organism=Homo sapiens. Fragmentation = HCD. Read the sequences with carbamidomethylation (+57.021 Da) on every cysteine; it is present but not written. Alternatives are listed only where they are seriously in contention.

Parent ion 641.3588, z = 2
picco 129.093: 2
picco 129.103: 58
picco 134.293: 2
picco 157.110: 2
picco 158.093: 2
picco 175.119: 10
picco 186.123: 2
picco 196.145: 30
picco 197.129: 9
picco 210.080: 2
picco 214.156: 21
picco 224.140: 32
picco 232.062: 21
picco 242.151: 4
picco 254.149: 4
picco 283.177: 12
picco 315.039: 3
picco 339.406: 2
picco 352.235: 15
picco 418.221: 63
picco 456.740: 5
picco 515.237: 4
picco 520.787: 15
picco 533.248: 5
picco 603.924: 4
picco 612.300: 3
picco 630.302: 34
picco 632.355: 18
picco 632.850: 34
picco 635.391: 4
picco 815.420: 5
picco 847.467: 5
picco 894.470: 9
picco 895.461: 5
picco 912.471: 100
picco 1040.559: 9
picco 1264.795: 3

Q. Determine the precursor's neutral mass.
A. M = (m/z − 1.00728) × 2 = 1280.703 Da.

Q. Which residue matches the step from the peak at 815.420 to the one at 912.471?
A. Gap: 97.051 | Match: proline (P) | Residue mass: 97.053

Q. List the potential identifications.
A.
1) QLKPGKPN(deam)GWR	99%

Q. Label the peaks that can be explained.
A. 157.110 = y1-H2O, 158.093 = y1-NH3, 175.119 = y1, 186.123 = int GK, 214.156 = a2, 224.140 = b2-H2O, 242.151 = b2, 254.149 = b5-NH3^2, 283.177 = int KPG, 352.235 = b3-H2O, 418.221 = y3, 456.740 = y8^2, 515.237 = y4-H2O, 520.787 = y9^2, 533.248 = y4, 630.302 = y5, 632.355 = p-H2O^2, 632.850 = p-NH3^2, 635.391 = b6-NH3, 815.420 = y7, 847.467 = b8-NH3, 912.471 = y8, 1040.559 = y9

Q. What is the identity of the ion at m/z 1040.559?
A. Assignment for m/z 1040.559: y9, i.e. the last 9 residues (KPGKPNGWR), charge 1+.

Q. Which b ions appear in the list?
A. b2.

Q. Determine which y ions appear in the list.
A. y1, y3, y4, y5, y7, y8 and y9.